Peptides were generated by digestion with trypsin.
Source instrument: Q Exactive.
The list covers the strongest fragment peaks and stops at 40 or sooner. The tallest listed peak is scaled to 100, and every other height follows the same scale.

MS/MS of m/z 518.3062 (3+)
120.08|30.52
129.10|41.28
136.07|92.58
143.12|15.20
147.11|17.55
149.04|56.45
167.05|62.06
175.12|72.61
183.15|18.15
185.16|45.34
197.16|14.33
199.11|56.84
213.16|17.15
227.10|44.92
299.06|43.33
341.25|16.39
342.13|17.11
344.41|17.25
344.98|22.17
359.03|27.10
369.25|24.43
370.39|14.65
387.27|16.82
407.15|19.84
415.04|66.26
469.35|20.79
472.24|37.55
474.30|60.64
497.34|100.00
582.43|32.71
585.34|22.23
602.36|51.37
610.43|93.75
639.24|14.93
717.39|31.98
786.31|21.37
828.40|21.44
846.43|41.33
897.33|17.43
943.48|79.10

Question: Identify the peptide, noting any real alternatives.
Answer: KLVGVIPEDQSVLR
Chance of being right: 0.99

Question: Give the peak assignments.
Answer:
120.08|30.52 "unknown"
129.10|41.28 "unknown"
136.07|92.58 "unknown"
143.12|15.20 "unknown"
147.11|17.55 "unknown"
149.04|56.45 "unknown"
167.05|62.06 "unknown"
175.12|72.61 "y1"
183.15|18.15 "unknown"
185.16|45.34 "internal LV-CO"
197.16|14.33 "unknown"
199.11|56.84 "internal PE-CO"
213.16|17.15 "internal LV"
227.10|44.92 "internal PE"
299.06|43.33 "unknown"
341.25|16.39 "b3"
342.13|17.11 "internal PED"
344.41|17.25 "unknown"
344.98|22.17 "unknown"
359.03|27.10 "unknown"
369.25|24.43 "internal LVGV"
370.39|14.65 "unknown"
387.27|16.82 "y3"
407.15|19.84 "unknown"
415.04|66.26 "unknown"
469.35|20.79 "a5"
472.24|37.55 "y8²⁺"
474.30|60.64 "y4"
497.34|100.00 "b5"
582.43|32.71 "a6"
585.34|22.23 "y5-NH3"
602.36|51.37 "y5"
610.43|93.75 "b6"
639.24|14.93 "unknown"
717.39|31.98 "y6"
786.31|21.37 "unknown"
828.40|21.44 "unknown"
846.43|41.33 "y7"
897.33|17.43 "unknown"
943.48|79.10 "y8"

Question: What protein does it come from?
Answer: Septum site-determining protein MinD (minD, P0AEZ5, Escherichia coli), residues 206 to 219.

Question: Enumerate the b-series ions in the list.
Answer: b3, b5 and b6.

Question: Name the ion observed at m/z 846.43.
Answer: Peak m/z 846.43 -> y7: the last 7 residues (EDQSVLR), charge 1+.